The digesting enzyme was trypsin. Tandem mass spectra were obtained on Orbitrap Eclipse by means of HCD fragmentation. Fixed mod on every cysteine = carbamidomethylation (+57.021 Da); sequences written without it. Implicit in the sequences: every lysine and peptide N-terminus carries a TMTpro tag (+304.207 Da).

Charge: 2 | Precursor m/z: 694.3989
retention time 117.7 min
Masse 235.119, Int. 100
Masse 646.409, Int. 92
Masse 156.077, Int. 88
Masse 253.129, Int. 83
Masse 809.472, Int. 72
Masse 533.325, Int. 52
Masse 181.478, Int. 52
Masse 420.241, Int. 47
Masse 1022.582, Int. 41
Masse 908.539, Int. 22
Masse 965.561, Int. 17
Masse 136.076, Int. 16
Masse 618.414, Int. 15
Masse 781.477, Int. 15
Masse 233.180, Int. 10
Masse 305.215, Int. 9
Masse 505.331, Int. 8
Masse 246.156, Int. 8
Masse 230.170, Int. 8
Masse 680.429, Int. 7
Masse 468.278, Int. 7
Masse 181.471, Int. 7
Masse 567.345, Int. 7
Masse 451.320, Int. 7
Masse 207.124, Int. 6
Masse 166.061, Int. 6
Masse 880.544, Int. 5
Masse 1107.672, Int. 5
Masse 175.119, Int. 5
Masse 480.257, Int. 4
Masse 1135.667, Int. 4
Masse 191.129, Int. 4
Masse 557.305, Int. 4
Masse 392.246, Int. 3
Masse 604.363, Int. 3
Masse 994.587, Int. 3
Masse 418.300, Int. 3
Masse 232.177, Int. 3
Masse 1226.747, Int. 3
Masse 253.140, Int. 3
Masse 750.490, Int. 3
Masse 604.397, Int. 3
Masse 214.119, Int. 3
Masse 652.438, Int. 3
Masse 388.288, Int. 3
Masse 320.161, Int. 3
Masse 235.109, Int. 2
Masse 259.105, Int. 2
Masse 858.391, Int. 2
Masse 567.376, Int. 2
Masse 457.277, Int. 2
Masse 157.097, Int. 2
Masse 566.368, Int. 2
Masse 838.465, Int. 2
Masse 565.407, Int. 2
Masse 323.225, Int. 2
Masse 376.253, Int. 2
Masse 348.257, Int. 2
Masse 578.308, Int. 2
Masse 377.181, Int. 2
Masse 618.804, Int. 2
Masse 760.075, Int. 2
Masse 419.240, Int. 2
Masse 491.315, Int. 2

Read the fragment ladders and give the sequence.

The precursor ion (m/z 694.3989, charge 2+) has a neutral mass of 1386.783 Da.

y series, reading in from the C-terminus, initial value water plus a proton (19.018):
y1 156.077: +137.059 = H
y2 253.129: +97.052 = P
y 480.257: +227.128 = a gap that fits A + R, or L/I + N, or Q + V (order open)
From the final y ion to the full peptide (MH+): 907.53 = unidentified residues

Reading the b ions from the N-terminus, with a proton (1.007) as the start:
b1 420.241: +419.234 = D with the terminal +304.21
b2 533.325: +113.084 = L/I
b3 646.409: +113.084 = L/I
b4 809.472: +163.063 = Y
b5 908.539: +99.067 = V
b6 965.561: +57.022 = G
b7 1022.582: +57.021 = G
b8 1135.667: +113.085 = L/I
MH+ - H2O - last b ion: 234.11 = a gap that fits A + Y, or F + S, or H + P (order open)

For the matched peptide, DLIYVGGLPH, the calculated mass is 1386.783 Da. The ladders do not distinguish L from I.

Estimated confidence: confident
Marked peaks:
  136.076 immonium Y
  156.077 y1
  157.097 internal VG
  214.119 internal VGG
  235.119 y2-H2O
  253.129 y2
  305.215 intact tag
  320.161 internal YVG
  377.181 internal YVGG
  392.246 a1
  420.241 b1
  480.257 y5
  505.331 a2
  533.325 b2
  618.414 a3
  646.409 b3
  781.477 a4
  809.472 b4
  880.544 a5
  908.539 b5
  965.561 b6
  994.587 a7
  1022.582 b7
  1107.672 a8
  1135.667 b8